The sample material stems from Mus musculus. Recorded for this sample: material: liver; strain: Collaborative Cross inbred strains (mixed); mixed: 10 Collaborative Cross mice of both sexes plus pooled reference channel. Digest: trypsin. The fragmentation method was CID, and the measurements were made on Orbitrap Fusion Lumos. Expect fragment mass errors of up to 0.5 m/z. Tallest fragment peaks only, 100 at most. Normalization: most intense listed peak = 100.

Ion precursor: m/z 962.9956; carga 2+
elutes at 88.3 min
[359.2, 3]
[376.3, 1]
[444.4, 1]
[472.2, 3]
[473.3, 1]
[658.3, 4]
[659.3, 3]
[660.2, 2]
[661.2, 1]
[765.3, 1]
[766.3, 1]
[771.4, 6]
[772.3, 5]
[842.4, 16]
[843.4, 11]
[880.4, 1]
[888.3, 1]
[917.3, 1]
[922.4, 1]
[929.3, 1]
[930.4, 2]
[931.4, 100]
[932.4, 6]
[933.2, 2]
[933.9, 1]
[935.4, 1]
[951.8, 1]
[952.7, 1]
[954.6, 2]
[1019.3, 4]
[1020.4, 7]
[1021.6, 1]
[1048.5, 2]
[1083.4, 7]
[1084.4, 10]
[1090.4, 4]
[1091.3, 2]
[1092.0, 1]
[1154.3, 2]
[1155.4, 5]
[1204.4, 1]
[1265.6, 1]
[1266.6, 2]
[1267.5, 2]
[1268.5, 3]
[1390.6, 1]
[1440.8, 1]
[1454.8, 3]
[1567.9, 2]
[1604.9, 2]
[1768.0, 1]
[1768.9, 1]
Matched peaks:
y8 1083.4
b1 +(tmt)-E 359.2
b2 +I 472.2
b3 +W 658.3
b4 +L 771.4
b5 +A 842.4
b2 isotope 473.3
b5 isotope 843.4
Ranking:
1) (tmt)-EIWLAPPQFYEM(ox)R [good, 90%]
Mods: a TMT 6/10/11-plex tag on the N-terminus and oxidation on M12; Elemental formula: C88[13C]4H134N19[15N]O23S; Theoretical neutral mass: 1923.9756 Da; Precursor mass error: +0.5 ppm; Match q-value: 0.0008; Source protein: Acyl-coenzyme A diphosphatase NUDT19 (Nudt19, P11930); Position in protein: 232-244; Neutral mass: 1923.977 Da